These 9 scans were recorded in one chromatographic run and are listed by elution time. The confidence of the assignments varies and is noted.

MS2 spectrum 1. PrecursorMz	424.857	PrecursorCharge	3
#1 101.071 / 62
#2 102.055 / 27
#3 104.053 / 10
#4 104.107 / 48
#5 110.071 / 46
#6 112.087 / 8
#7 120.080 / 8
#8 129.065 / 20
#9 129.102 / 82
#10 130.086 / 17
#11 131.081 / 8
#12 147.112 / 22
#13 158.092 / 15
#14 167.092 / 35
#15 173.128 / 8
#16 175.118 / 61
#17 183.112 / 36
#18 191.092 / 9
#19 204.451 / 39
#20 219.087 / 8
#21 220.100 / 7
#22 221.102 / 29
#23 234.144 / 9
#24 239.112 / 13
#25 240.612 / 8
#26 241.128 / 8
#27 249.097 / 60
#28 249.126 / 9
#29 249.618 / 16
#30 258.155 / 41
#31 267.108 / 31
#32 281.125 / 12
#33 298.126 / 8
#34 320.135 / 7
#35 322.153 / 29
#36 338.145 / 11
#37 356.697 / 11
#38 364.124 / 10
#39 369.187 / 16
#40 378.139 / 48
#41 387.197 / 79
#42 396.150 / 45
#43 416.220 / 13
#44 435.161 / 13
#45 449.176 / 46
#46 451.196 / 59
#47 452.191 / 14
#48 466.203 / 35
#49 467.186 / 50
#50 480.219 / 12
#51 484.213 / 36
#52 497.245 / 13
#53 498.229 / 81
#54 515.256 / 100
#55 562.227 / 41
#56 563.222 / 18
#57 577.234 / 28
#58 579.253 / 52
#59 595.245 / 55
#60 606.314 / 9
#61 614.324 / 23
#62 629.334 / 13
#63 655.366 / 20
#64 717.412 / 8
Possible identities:
* [Acetyl]-SHEAQVQEM[Oxidation]R: 90%
Chemical formula: C50H81N17O20S
Theoretical neutral mass: 1271.5564 Da
Organism: Mus musculus
Order not shown by the fragments: S1-H2
Peak identities: 101.07: immonium Q, 102.06: a1, 104.05: immonium M, 110.07: immonium H, 112.09: immonium R-17, 158.09: y1-17, 175.12: y1, 239.11: a2, 249.10: b2-18, 258.16: y2-64, 267.11: b2, 281.13: y4-18(2+), 298.13: b5(2+), 320.14: int HEA-18, 322.15: y2, 338.15: int HEA, 378.14: b3-18, 387.20: y3-64, 396.15: b3, 449.18: b4-18, 451.20: y3, 466.20: int HEAQ, 467.19: b4, 515.26: y4-64, 562.23: y4-17, 577.23: b5-18, 579.25: y4, 595.25: b5, 614.32: y5-64

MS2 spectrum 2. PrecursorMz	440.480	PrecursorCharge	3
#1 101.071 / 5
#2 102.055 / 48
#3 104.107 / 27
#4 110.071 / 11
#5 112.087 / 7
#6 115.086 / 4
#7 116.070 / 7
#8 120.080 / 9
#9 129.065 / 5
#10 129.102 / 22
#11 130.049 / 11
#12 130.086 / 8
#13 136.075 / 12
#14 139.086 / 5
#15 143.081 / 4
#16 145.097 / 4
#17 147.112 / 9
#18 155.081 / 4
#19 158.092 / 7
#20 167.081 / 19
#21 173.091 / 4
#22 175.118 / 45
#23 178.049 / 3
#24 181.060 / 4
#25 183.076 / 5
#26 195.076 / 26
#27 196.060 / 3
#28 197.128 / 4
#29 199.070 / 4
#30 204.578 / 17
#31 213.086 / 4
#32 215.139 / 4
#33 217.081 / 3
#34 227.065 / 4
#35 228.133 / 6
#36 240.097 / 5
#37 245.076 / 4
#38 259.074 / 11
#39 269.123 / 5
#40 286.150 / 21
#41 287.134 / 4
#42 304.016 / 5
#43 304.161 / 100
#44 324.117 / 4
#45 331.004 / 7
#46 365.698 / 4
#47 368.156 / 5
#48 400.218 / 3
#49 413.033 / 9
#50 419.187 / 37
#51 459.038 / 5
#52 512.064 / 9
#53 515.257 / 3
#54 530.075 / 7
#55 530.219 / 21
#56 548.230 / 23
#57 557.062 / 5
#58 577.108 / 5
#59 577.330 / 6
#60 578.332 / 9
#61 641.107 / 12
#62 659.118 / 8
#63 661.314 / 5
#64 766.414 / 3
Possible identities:
* EM[Oxidation]EAELEDER plus an iron(III) ion in place of three protons (+52.911 Da), site not determined: 90%
Organism: Mus musculus
Peak identities: 102.06: a1, 112.09: immonium R-17, 158.09: y1-17, 175.12: y1, 213.09: b2-64, 217.08: int ED-28, 227.07: int ED-18, 245.08: int ED, 259.07: b2-18, 286.15: y2-18, 287.13: y2-17, 304.16: y2, 419.19: y3, 459.04: b3, 512.06: b4-18, 530.08: b4, 530.22: y4-18, 548.23: y4, 641.11: b5-18, 659.12: b5, 661.31: y5

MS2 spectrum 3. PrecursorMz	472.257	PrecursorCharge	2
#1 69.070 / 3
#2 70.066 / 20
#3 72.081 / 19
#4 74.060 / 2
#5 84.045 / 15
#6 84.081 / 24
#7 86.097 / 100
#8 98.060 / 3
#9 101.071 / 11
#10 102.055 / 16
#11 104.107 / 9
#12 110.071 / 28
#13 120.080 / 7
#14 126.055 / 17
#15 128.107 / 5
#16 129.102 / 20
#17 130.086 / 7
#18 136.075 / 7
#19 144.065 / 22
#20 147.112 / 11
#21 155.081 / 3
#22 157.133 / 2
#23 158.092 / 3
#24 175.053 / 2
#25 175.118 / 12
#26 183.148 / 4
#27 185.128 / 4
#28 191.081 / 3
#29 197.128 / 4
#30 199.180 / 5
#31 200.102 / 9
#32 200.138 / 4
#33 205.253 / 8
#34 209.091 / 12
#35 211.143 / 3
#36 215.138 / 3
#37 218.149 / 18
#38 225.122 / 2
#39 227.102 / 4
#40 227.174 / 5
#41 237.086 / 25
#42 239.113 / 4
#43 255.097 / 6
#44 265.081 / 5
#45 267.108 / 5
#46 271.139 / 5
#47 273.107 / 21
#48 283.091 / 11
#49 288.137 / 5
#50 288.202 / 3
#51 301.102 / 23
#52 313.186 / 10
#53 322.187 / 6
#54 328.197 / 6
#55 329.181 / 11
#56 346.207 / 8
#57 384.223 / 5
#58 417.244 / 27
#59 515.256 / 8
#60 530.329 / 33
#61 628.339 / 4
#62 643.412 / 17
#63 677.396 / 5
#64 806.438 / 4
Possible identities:
* [Acetyl]-EEILAQAK: 90%
Chemical formula: C41H70N10O15
Theoretical neutral mass: 942.5022 Da
Organism: Mus musculus
Order not shown by the fragments: E1-E2
Peak identities: 84.05: immonium E-18, 84.08: immonium K-17, 86.10: immonium L/I, 101.07: immonium Q, 102.06: immonium E, 129.10: y1-18, 130.09: y1-17, 144.07: a1, 147.11: y1, 157.13: int LA-28, 185.13: int LA, 199.18: int IL-28, 200.10: int AQ, 200.14: y2-18, 218.15: y2, 227.17: int IL, 271.14: int AQA, 273.11: a2, 283.09: b2-18, 301.10: b2, 313.19: int LAQ, 328.20: y3-18, 329.18: y3-17, 346.21: y3, 384.22: int LAQA, 417.24: y4, 530.33: y5, 643.41: y6

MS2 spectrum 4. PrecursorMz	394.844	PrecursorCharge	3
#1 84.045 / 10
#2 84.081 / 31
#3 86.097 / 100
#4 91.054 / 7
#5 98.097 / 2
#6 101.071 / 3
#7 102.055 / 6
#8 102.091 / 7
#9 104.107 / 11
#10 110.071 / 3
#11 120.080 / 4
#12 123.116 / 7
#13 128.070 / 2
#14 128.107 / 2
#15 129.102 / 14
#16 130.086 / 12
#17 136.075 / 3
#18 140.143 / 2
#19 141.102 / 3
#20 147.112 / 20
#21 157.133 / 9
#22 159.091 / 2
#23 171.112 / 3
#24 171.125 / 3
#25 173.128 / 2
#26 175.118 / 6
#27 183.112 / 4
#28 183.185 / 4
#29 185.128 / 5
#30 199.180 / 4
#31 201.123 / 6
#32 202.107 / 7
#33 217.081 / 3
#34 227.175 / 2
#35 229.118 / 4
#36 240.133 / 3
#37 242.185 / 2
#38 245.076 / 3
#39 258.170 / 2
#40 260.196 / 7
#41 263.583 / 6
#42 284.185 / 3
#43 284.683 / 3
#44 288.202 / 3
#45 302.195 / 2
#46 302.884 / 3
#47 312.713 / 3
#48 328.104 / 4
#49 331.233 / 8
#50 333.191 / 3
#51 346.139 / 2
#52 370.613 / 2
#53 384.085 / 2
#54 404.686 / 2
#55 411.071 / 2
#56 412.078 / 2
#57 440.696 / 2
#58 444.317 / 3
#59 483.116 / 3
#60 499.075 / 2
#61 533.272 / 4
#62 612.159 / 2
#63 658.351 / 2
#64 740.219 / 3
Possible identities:
* LDEAEQLALK with an iron(III) ion in place of three protons (+52.911 Da); the site is not settled: 45%
* LDEAEQIALK plus an iron(III) ion in place of three protons (+52.911 Da), site not determined: 45%
Peak identities, assuming the first: 84.05: immonium E-18, 84.08: immonium K-17, 86.10: immonium L/I, 101.07: immonium Q, 102.06: immonium E, 129.10: y1-18, 130.09: y1-17, 147.11: y1, 157.13: int LA-28, 185.13: int LA, 201.12: a2, 229.12: b2, 242.19: y2-18, 260.20: y2, 331.23: y3, 411.07: b3, 444.32: y4

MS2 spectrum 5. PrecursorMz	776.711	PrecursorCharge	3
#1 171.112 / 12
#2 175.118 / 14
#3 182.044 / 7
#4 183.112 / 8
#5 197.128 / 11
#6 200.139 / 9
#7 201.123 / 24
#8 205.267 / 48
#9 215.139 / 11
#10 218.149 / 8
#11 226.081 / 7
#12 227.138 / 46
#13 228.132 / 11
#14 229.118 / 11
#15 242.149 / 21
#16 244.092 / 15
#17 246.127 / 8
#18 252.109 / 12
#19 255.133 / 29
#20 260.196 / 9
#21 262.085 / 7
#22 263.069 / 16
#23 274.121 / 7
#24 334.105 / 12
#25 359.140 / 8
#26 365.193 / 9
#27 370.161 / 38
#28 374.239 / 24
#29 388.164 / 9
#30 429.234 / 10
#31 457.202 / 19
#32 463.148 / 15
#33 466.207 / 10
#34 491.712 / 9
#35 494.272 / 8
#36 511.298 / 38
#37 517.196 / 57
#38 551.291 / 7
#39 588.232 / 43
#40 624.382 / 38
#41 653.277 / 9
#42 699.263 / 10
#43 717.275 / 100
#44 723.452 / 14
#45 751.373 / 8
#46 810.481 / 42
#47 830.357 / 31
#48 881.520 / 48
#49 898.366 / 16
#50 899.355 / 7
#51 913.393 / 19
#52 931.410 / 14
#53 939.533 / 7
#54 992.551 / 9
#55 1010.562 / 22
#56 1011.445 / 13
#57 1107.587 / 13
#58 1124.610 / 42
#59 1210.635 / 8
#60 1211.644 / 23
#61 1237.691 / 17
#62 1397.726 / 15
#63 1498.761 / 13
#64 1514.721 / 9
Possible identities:
* [Delta:H(2)C(2)]-VEDM[Oxidation]AELTC[Carbamidomethyl]LNEASVLHNLK: 90%
Theoretical neutral mass: 2327.1137 Da
Order not shown by the fragments: V1-E2, L19-K20
Peak identities: 197.13: int LT-18, 200.14: int LN-28, 215.14: int LT, 226.08: int NE-18, 227.14: a2, 228.13: int LN, 244.09: int NE, 246.13: int C[Carbamidomethyl]L-28, 252.11: int HN, 255.13: b2, 260.20: y2, 262.09: int TC[Carbamidomethyl], 263.07: int DM[Oxidation], 274.12: int C[Carbamidomethyl]L, 334.11: int DM[Oxidation]A, 365.19: int LHN, 370.16: b3, 374.24: y3, 388.16: int C[Carbamidomethyl]LN, 463.15: int EDM[Oxidation]A, 494.27: y4-17, 511.30: y4, 517.20: b4, 588.23: b5, 624.38: y5, 653.28: b6-64, 699.26: b6-18, 717.28: b6, 723.45: y6, 810.48: y7, 830.36: b7, 881.52: y8, 913.39: b8-18, 931.41: b8, 992.55: y9-18, 1010.56: y9, 1107.59: y10-17, 1124.61: y10, 1237.69: y11, 1397.73: y12, 1498.76: y13

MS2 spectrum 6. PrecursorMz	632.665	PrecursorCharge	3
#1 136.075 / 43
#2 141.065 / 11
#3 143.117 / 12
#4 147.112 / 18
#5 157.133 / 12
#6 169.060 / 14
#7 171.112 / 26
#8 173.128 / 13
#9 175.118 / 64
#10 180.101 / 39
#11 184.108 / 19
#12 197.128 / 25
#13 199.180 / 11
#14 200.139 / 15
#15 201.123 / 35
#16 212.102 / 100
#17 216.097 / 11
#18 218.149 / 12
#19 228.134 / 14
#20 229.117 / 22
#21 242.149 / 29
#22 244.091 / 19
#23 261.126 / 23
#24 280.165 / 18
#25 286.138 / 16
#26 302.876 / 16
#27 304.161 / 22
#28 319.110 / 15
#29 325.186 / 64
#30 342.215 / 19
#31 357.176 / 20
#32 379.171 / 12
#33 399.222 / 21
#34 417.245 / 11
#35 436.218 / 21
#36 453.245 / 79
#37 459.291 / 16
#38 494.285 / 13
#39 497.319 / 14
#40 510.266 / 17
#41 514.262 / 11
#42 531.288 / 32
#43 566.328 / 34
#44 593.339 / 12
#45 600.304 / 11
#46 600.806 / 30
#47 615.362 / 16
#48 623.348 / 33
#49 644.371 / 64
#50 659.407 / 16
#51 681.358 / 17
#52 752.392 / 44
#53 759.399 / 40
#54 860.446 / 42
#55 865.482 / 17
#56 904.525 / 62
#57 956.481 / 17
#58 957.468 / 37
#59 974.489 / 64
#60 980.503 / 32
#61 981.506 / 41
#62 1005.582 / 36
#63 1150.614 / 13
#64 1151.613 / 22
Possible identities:
* [Delta:H(2)C(2)]-ANLQIDQINTDLNLER: 85%
* something else: 15%
Theoretical neutral mass: 1894.9749 Da
Organism: Mus musculus
Order not shown by the fragments: A1-N2, Q7-I8
Peak identities: 175.12: y1, 184.11: a2, 200.14: int NL-28, 201.12: int ID-28, 212.10: b2, 216.10: int NT, 228.13: int NL, 229.12: int ID, 242.15: int LQ, 244.09: int DQ, 304.16: y2, 325.19: b3, 357.18: int QID, 417.25: y3, 436.22: b4-17, 453.25: b4, 514.26: y4-17, 531.29: y4, 566.33: b5, 644.37: y5, 681.36: b6, 759.40: y6, 860.45: y7, 956.48: y8-18, 957.47: y8-17, 974.49: y8

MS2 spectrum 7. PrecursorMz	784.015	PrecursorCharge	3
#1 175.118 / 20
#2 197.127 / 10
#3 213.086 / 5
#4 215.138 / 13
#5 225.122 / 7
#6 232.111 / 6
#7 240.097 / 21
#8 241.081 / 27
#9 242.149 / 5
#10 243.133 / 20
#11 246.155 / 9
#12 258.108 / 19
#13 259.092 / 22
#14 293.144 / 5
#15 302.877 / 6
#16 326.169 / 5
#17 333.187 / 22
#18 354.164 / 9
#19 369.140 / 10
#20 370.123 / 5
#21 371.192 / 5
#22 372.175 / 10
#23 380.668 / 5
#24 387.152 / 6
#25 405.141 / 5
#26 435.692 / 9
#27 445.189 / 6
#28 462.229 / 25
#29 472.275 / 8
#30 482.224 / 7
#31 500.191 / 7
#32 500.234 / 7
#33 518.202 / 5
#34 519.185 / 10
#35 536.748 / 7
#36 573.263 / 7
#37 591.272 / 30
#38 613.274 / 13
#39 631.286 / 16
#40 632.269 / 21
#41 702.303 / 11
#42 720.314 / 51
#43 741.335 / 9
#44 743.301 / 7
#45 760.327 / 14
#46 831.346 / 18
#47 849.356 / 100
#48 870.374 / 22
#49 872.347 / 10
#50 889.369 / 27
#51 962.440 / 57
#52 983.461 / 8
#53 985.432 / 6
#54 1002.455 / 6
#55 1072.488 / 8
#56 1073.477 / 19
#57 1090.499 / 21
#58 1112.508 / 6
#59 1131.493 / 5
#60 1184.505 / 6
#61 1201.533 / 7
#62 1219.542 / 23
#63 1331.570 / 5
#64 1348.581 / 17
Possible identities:
* M[Oxidation]Q[Deamidated]QNIQELEEQLEEEESAR: 40%
* M[Oxidation]QQ[Deamidated]NIQELEEQLEEEESAR: 30%
* M[Oxidation]QQNIQ[Deamidated]ELEEQLEEEESAR: 20%
Organism: Mus musculus
Peak identities, assuming the first: 175.12: y1, 213.09: b2-64, 215.14: int EL-28, 225.12: int EL-18, 241.08: int EE-18, 242.15: int IQ, 243.13: int EL, 246.16: y2, 258.11: int Q[Deamidated]Q, 259.09: int EE, 333.19: y3, 354.16: int ELE-18, 369.14: int EEQ-18, 371.19: int IQE, 372.18: int ELE, 387.15: int EEQ, 405.14: b3, 462.23: y4, 500.23: int QELE, 519.19: b4, 536.75: y9-18(2+), 573.26: y5-18, 591.27: y5, 632.27: b5, 702.30: y6-18, 720.31: y6, 743.30: b6-17, 760.33: b6, 831.35: y7-18, 849.36: y7, 872.35: b7-17, 889.37: b7, 962.44: y8, 985.43: b8-17, 1002.46: b8, 1072.49: y9-18, 1073.48: y9-17, 1090.50: y9, 1131.49: b9, 1201.53: y10-18, 1219.54: y10, 1348.58: y11

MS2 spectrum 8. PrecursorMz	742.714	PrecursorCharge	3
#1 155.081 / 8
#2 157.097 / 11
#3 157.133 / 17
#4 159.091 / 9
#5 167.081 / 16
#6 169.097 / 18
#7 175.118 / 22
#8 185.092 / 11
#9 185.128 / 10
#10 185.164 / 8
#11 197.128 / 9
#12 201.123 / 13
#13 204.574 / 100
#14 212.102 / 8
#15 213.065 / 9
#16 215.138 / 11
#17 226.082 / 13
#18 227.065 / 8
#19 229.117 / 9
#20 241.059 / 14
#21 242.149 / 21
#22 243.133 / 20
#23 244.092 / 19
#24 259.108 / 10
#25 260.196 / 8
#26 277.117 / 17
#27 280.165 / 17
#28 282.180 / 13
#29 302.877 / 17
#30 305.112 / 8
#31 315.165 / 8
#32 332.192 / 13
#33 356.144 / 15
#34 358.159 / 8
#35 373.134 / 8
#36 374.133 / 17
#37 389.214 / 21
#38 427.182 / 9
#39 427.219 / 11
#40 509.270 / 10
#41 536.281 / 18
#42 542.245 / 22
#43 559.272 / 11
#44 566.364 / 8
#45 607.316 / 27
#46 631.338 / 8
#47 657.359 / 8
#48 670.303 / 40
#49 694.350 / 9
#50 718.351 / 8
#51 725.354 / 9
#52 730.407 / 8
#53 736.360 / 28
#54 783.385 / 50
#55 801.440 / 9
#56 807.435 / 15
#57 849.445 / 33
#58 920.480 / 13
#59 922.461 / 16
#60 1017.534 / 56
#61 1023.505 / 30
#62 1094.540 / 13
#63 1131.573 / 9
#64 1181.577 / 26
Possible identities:
* [Delta:H(2)C(2)]-GTLEDQIIQANPALEAFGNAK: 90%
Theoretical neutral mass: 2225.1328 Da
Order not shown by the fragments: G1-T2, L3-E4, I8-A10, N19-K21
Peak identities: 157.10: a2, 157.13: int AL-28, 167.08: b2-18, 169.10: int PA, 185.09: b2, 185.13: int AL, 197.13: int TL-18, 201.12: y2-17, 212.10: int NP, 215.14: int TL, 242.15: int QI, 243.13: int LE, 244.09: int DQ, 280.17: b3-18, 282.18: int PAL, 315.17: y3-17, 332.19: y3, 358.16: int LED, 373.13: int EDQ, 389.21: y4, 427.22: b4, 509.27: y10(2+), 536.28: y5, 542.25: b5, 607.32: y6, 670.30: b6, 718.35: y7-18, 736.36: y7, 783.39: b7, 849.45: y8, 920.48: y9, 1017.53: y10, 1131.57: y11

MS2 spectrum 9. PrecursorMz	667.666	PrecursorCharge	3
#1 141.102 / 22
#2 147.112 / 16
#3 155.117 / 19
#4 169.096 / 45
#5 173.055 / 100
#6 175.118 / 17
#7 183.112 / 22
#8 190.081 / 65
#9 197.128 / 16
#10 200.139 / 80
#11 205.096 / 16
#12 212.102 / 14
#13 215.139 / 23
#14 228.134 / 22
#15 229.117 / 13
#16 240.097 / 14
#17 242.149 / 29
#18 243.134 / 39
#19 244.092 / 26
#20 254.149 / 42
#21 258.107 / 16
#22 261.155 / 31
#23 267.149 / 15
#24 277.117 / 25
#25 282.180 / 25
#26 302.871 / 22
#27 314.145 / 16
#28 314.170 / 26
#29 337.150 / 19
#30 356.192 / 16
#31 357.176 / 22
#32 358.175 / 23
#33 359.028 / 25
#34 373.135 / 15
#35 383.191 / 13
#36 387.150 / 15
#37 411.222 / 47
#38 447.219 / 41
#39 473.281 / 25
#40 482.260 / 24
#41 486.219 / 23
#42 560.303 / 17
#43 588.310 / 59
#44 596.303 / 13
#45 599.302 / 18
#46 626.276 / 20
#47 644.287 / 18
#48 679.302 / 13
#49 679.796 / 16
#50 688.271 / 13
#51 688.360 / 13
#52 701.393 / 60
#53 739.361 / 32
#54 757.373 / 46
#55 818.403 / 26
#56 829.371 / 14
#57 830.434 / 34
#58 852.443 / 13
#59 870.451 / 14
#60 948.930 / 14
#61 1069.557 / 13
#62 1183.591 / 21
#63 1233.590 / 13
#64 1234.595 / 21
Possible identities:
* GTLEDQIIQANPALEAFGN: 90%
Chemical formula: C87H137N23O31
Theoretical neutral mass: 1999.9851 Da
Order not shown by the fragments: G1-Q6, Q9-A10, P12-A16, G18-N19
Peak identities: 173.06: y2-17, 190.08: y2, 254.15: b3-18, 282.18: int PAL, 314.15: int QAN, 314.17: int ALE, 337.15: y3, 357.18: int DQI, 373.14: int EDQ, 383.19: b4-18, 411.22: int PALE, 482.26: int PALEA, 486.22: int LEDQ, 626.28: b6-18, 644.29: b6, 739.36: b7-18, 757.37: b7, 818.40: y8, 852.44: b8-18, 870.45: b8, 1069.56: b10, 1183.59: b11

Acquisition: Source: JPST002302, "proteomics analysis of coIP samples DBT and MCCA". Source species: Mus musculus. Recorded for this sample: genotype: wild type; treatment: anti-MCCA antibody pull-down. Digestion enzyme: trypsin. Spectra from Q Exactive, fragmentation method HCD.